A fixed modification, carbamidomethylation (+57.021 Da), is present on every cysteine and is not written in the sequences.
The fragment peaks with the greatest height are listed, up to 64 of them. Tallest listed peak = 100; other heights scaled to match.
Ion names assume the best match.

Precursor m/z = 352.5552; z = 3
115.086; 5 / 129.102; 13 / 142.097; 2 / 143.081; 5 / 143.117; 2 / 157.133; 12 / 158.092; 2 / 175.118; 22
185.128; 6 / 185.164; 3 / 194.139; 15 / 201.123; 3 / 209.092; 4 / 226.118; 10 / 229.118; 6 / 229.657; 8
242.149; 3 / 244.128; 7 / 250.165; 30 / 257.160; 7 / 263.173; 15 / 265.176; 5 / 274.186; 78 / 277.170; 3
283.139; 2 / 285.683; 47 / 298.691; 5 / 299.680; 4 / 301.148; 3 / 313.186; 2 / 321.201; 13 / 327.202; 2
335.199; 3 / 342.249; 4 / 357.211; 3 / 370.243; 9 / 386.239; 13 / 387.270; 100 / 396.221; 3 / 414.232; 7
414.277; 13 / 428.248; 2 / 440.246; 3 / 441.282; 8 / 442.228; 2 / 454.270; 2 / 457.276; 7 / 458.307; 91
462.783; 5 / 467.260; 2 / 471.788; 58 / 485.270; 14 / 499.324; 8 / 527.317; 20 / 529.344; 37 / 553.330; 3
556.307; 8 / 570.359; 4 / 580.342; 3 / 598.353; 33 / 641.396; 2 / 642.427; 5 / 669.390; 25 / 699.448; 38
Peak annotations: int(AA-CO) (115.086) | int(AA) (143.081) | int(LA-CO) (157.133) | y1-NH3 (158.092) | y1 (175.118) | int(LA) (185.128) | y3²⁺ (194.139) | a2 (201.123) | b2 (229.118) | y4²⁺ (229.657) | int(GLA) (242.149) | int(DK) (244.128) | y2-NH3 (257.160) | y5²⁺ (265.176) | y2 (274.186) | b6²⁺ (299.680) | int(DKG) (301.148) | int(GLAA) (313.186) | b7²⁺ (335.199) | b3 (357.211) | y3-NH3 (370.243) | a4 (386.239) | y3 (387.270) | b4-H2O (396.221) | b4 (414.232) | y8²⁺ (414.277) | y4 (458.307) | y9-H2O²⁺ (462.783) | y9²⁺ (471.788) | a5 (499.324) | b5 (527.317) | y5 (529.344) | a6 (570.359) | b6-H2O (580.342) | b6 (598.353) | a7 (641.396) | y6 (642.427) | b7 (669.390) | y7 (699.448)
Suggested sequence: LDKGLAALVR [firm, 99%]
Modifications: none; Theoretical neutral mass: 1054.6499 Da; Mass error: -5.8 ppm; Share of listed intensity explained: 77%; Cleavages seen: 9 of 9; From protein: 4'-phosphopantetheine phosphatase (PANK4, Q9NVE7); Protein positions: 705-714

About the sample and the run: Sample organism: Homo sapiens. For digestion, trypsin was used. Fragmented by HCD.